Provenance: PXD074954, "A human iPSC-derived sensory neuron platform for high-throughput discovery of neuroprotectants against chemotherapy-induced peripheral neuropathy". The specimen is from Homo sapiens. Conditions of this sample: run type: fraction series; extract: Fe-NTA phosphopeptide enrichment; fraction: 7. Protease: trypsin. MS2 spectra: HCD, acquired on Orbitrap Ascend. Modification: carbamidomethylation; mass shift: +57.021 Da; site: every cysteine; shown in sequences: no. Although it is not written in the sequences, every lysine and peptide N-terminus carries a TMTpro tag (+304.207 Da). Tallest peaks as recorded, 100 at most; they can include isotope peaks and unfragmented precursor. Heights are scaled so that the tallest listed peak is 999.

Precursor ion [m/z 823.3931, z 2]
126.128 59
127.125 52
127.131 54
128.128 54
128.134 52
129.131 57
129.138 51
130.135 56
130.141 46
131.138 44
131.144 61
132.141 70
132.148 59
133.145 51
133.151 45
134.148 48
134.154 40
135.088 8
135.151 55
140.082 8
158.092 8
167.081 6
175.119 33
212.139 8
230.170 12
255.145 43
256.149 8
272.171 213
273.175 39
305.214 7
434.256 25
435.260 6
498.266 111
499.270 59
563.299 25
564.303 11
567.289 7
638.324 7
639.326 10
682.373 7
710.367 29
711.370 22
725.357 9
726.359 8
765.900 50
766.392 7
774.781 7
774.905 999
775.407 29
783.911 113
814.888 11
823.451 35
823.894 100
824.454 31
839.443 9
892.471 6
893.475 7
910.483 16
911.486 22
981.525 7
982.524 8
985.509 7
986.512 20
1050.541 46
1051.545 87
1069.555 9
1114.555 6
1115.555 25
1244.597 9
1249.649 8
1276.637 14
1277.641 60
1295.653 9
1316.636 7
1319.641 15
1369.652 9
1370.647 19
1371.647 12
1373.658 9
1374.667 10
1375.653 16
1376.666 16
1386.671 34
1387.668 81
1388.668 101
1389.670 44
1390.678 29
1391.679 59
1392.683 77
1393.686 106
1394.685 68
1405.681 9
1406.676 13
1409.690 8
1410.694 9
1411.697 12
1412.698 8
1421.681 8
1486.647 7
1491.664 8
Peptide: EEFLSAS[+79.9663]PEPR [0.98]
Molecular formula: C63[13C]7H110N15[15N]2O26P
Calculated mass: 1644.7721 Da
Precursor error: -0.3 ppm
Explained intensity: 41%
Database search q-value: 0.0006
Source protein: Ankyrin repeat domain-containing protein 6 (ANKRD6, Q9Y2G4)
Measured neutral mass: 1644.772 Da
Stretches of unproven order: L4-S5, P8-E9
Peak annotations: 175.119 y1, 272.171 y2, 498.266 y4, 434.256 b1, 563.299 b2, 710.367 b3, 910.483 b5, 981.525 b6, 158.092 y1-NH3, 255.145 y2-NH3, 567.289 y5-H3PO4, 638.324 y6-H3PO4, 725.357 y7-H3PO4, 985.509 y9-H3PO4, 1114.555 y10-H3PO4, 892.471 b5-H2O, 1050.541 b7-H3PO4, 1276.637 b9-H3PO4, 682.373 a3, 305.214 intact tag, 126.128 reporter, 127.125 reporter, 127.131 reporter, 128.128 reporter, 128.134 reporter, 129.131 reporter, 129.138 reporter, 130.135 reporter, 130.141 reporter, 131.138 reporter, 131.144 reporter, 132.141 reporter, 132.148 reporter, 133.145 reporter, 133.151 reporter, 134.148 reporter, 134.154 reporter, 135.151 reporter, 256.149 y2-NH3 iso1, 273.175 y2 iso1, 435.260 b1 iso1, 499.270 y4 iso1, 564.303 b2 iso1, 711.370 b3 iso1, 726.359 y7-H3PO4 iso1, 893.475 b5-H2O iso1, 982.524 b6 iso1